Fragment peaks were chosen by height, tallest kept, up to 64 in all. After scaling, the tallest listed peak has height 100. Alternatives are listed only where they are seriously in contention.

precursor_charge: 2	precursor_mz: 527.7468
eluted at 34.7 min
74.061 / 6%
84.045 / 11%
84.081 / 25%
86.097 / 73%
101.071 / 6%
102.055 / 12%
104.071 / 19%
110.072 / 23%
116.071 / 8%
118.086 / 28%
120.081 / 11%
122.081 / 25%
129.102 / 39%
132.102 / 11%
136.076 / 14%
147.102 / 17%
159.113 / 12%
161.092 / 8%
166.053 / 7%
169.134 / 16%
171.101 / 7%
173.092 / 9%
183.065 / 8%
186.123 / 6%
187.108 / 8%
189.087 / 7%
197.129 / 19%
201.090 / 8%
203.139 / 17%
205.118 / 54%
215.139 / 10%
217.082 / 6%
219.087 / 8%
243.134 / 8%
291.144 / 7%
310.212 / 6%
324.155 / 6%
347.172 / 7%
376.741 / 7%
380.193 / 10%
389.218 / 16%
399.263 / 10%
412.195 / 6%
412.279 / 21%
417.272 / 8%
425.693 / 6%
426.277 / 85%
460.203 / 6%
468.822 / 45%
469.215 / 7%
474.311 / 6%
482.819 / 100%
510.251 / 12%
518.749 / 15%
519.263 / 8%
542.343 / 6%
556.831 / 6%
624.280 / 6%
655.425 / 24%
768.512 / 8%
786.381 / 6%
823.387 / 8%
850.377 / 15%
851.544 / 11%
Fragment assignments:
86.10  imm(L/I)
205.12  y2+
118.09  y1+
110.07  imm(H)
850.38  b7+
102.06  imm(E)
510.25  y5-H2O+
84.05  imm(E-H2O)
380.19  b3+
215.14  a2+
243.13  b2+
187.11  y2-H2O+
425.69  b7++
460.20  b8-H2O++
624.28  b5+
324.16  internal-PPE
786.38  b7-CH4SO+
Matches:
1. IEHM[+15.9949]PPESV [confident]
PTMs: oxidation on M4 | Formula: C45H71N11O16S | Calculated mass: 1053.4801 Da | Precursor mass error: -1.0 ppm | Explained intensity: 29% | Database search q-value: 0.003 | Protein match: Exportin-2 (CSE1L, P55060) | Residues: 755-763 | Neutral mass: 1053.479 Da

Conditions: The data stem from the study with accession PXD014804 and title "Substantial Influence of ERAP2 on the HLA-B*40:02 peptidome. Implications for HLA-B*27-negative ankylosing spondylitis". Sample organism: Homo sapiens. Sample details: strain: HMy2.C1R transfected with HLA-B*40:02; material: B lymphoblastoid cells; extract: HLA class I-bound peptides (W6/32 immunoaffinity, acid elution). These peptides were analyzed without prior protease digestion. Setup: Q Exactive, HCD.